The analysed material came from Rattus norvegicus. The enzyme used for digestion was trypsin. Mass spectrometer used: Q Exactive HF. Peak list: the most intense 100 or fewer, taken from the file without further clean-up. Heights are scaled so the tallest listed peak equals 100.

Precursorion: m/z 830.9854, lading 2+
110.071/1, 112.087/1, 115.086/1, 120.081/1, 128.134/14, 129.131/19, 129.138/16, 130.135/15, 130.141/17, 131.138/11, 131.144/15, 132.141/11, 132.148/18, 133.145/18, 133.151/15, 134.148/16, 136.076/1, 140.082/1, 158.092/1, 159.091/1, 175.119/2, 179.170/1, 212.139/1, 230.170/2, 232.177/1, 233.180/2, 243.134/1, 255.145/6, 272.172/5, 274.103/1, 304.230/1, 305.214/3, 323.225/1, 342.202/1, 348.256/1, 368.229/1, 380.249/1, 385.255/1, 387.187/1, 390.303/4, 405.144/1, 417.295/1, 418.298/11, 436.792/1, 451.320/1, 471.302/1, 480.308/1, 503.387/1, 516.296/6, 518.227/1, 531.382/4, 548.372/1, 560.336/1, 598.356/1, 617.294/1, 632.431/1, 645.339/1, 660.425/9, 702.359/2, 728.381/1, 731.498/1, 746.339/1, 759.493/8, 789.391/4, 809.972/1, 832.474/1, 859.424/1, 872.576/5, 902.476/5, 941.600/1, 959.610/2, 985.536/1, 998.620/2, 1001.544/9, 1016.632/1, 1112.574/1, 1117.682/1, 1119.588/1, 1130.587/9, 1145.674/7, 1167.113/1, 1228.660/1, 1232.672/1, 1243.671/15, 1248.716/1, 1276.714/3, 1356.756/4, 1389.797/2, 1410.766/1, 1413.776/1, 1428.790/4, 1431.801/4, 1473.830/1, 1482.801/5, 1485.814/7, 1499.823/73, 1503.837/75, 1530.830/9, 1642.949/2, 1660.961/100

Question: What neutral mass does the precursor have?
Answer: The expression (m/z − 1.00728) × 2 evaluates to 1659.956 Da.

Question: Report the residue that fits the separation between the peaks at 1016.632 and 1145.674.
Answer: Taking the difference yields 129.042, in agreement with glutamate (E), residue mass 129.043.

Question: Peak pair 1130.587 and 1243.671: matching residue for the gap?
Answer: Here the gap is 113.084, a match for leucine or isoleucine (L/I) with its residue mass of 113.084.

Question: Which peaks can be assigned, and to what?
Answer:
112.09: immonium R-NH3
128.13: reporter
129.13: reporter
129.14: reporter
130.14: reporter
130.14: reporter
131.14: reporter
131.14: reporter
132.14: reporter
132.15: reporter
133.15: reporter
133.15: reporter
134.15: reporter
158.09: y1-NH3
175.12: y1
255.15: y2-NH3
272.17: y2
274.10: SGE internal
305.21: intact tag
342.20: LEV internal
368.23: y3-NH3
385.26: y3
387.19: LSGE internal
390.30: a1
405.14: SGEM internal
418.30: b1
503.39: a2
516.30: y4
531.38: b2
632.43: a3
645.34: y5
660.43: b3
702.36: y6
731.50: a4
759.49: b4
789.39: y7
872.58: b5
902.48: y8
941.60: b6-H2O
959.61: b6
998.62: b7-H2O
1001.54: y9
1016.63: b7
1112.57: y10-H2O
1117.68: a8
1130.59: y10
1145.67: b8
1243.67: y11
1248.72: a9
1276.71: b9
1389.80: b10
1660.96: p

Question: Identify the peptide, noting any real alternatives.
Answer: (+304.21)-LLEVLSGEMLPR
Probability correct: 99%
Not ruled out: none

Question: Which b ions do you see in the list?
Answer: b1, b2, b3, b4, b5, b6, b7, b8, b9 and b10.